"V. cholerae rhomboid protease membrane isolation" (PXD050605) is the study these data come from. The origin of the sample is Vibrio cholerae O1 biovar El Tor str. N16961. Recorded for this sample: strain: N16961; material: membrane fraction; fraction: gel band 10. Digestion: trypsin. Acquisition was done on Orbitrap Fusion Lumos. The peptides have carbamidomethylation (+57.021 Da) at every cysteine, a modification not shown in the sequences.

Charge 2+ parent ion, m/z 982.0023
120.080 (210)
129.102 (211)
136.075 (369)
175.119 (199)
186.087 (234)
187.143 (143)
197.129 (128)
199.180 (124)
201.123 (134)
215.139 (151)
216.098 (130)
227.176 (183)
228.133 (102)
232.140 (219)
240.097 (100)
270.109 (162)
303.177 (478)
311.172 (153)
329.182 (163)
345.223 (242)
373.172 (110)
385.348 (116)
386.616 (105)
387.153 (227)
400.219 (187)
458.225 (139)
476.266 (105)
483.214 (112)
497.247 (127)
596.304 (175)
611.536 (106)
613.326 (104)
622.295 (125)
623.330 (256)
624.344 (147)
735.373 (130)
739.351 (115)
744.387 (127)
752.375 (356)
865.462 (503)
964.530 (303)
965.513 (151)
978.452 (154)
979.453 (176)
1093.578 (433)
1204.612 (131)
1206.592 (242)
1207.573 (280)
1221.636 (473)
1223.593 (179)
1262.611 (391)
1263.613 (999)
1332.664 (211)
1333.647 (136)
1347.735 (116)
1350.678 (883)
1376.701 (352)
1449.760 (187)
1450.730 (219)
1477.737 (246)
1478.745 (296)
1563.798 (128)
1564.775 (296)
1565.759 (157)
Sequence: LTNANVEQEVIEFMLGR, 99%
PTMs: none | Chemical formula: C85H139N23O28S | Mass error: +1.0 ppm | Neutral mass: 1961.990 Da | Order not shown by the fragments: L1-T2
Ions assigned: 1350.678 [y11] | 865.462 [y7] | 1221.636 [y10] | 1093.578 [y9] | 752.375 [y6] | 964.530 [y8] | 623.330 [y5] | 345.223 [y3] | 186.087 [internal-NA] | 387.153 [internal-EQE] | 232.140 [y2] | 1332.664 [y11-H2O] | 120.080 [imm(F)] | 175.119 [y1] | 400.219 [b4] | 1449.760 [y12] | 596.304 [b6-NH3] | 329.182 [b3] | 311.172 [b3-H2O] | 215.139 [b2] | 187.143 [a2] | 1333.647 [y11-NH3] | 1204.612 [y10-NH3] | 216.098 [internal-TN] | 197.129 [b2-H2O] | 1563.798 [y13] | 476.266 [y4] | 613.326 [b6]